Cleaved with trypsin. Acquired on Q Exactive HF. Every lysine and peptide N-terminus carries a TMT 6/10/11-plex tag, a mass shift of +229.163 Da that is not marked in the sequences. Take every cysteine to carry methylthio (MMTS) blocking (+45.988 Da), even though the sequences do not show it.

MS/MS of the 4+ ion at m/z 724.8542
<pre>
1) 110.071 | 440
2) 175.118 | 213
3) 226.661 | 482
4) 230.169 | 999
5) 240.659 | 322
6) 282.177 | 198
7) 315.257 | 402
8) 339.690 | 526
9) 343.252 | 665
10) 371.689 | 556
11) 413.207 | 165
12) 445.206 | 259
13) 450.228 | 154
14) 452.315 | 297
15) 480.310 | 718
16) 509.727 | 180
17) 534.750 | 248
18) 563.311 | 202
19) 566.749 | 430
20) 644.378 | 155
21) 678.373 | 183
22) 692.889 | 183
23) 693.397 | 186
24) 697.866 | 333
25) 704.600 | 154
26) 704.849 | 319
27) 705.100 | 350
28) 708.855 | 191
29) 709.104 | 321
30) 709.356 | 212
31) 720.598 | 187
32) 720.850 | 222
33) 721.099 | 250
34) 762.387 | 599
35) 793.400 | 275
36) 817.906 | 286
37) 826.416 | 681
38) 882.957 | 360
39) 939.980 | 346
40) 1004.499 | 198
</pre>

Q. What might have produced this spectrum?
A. LHM(ox)DM(ox)ENLQEEKDTEISSTR
Posterior probability: 99%

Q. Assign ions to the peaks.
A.
- 230.17: tag ion
- 480.31: b2
- 826.42: y12++
- 343.25: b1
- 762.39: y11++
- 371.69: b4++
- 110.07: imm(H)
- 566.75: b7++
- 315.26: a1
- 882.96: y13++
- 939.98: y14++
- 697.87: y10++
- 240.66: b2++
- 709.10: precursor-CH4SO++++ iso1
- 452.32: a2
- 817.91: y12-NH3++
- 793.40: y7
- 445.21: b5++
- 721.10: precursor-NH3++++ iso2
- 720.85: precursor-NH3++++ iso1
- 175.12: y1
- 709.36: precursor-CH4SO++++ iso2
- 563.31: y5
- 1004.50: y15++
- 708.86: precursor-CH4SO++++
- 720.60: precursor-NH3++++
- 678.37: b4-CH4SO
- 509.73: b6++
- 450.23: y4

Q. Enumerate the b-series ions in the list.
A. b1, b2, b4, b5, b6 and b7.

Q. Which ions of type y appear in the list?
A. y1, y4, y5, y7, y10, y11, y12, y13, y14 and y15.